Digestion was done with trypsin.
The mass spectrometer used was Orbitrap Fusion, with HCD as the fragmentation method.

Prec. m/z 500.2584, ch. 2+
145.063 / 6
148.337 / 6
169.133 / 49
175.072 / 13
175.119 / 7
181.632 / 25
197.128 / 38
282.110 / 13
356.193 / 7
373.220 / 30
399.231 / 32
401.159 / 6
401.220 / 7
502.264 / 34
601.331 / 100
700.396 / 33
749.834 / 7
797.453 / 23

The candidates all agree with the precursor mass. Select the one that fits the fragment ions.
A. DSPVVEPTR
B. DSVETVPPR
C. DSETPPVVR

(A)
The b and y ion matches total 7 for A, 3 for B and 3 for C.

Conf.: confident
Identified fragments:
169.133 → internal PV-CO
175.072 → a2
175.119 → y1
197.128 → internal PV
282.110 → b3-H2O
356.193 → y3-NH3
373.220 → y3
399.231 → y7^2
502.264 → y4
601.331 → y5
700.396 → y6
797.453 → y7